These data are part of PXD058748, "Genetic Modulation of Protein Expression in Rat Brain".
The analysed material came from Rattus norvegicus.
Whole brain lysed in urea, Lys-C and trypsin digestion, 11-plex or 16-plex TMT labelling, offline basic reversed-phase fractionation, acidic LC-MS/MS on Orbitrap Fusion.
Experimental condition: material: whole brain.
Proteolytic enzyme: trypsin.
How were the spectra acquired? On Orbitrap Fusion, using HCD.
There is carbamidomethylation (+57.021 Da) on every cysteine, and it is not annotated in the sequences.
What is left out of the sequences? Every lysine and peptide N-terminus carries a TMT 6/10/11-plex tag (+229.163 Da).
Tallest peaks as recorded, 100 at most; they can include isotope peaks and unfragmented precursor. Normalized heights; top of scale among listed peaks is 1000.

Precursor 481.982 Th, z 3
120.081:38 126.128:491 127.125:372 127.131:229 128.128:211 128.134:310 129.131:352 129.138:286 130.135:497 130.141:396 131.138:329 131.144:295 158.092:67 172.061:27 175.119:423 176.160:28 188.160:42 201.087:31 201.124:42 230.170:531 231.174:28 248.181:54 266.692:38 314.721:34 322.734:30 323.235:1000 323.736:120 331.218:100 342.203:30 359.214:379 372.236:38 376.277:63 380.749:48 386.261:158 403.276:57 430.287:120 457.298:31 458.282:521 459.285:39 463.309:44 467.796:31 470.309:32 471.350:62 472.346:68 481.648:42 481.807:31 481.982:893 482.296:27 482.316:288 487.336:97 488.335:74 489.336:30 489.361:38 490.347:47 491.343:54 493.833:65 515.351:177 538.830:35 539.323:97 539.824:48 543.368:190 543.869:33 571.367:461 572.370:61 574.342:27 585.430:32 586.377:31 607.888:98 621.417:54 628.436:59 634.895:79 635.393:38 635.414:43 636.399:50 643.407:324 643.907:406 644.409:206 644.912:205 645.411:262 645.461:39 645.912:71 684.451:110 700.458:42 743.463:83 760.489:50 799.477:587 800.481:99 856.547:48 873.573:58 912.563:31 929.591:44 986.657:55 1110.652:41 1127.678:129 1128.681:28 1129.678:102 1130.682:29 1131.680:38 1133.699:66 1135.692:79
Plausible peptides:
#1 EVLLDIKR (0.99)
PTMs: only the fixed ones; Molecular formula: C60[13C]8H120N14[15N]2O17; Calculated monoisotopic mass: 1442.9226 Da; Bond coverage: 7 of 7; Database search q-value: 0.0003; Protein match: Protein kinase C and casein kinase substrate in neurons protein 1 (Pacsin1, Q9Z0W5); Measured neutral mass: 1442.924 Da; Residues the ladder does not order: none
Annotation:
- y1, 175.119
- y2^2+, 266.692
- y3, 645.461
- y3^2+, 323.235
- y4, 760.489
- y4^2+, 380.749
- y5, 873.573
- y6, 986.657
- y6^2+, 493.833
- y7^2+, 543.368
- b1, 359.214
- b2, 458.282
- b3, 571.367
- b4, 684.451
- b5, 799.477
- b6, 912.563
- b7^2+, 635.414
- y1-NH3, 158.092
- y2-NH3, 515.351
- y3-NH3, 628.436
- y3-NH3^2+, 314.721
- y4-NH3, 743.463
- y4-NH3^2+, 372.236
- y5-NH3, 856.547
- a1, 331.218
- a2, 430.287
- p^3+, 481.982
- int LLD, 342.203
- int IK, 471.350
- int DIK, 586.377
- whole tag, 230.170
- tag reporter, 126.128
- tag reporter, 127.125
- tag reporter, 127.131
- tag reporter, 128.128
- tag reporter, 128.134
- tag reporter, 129.131
- tag reporter, 129.138
- tag reporter, 130.135
- tag reporter, 130.141
- tag reporter, 131.138
- tag reporter, 131.144
- whole tag isotope, 231.174
- y3^2+ isotope, 323.736
- b2 isotope, 459.285
- p^3+ isotope, 482.316
- y7^2+ isotope, 543.869
- b3 isotope, 572.370
- b5 isotope, 800.481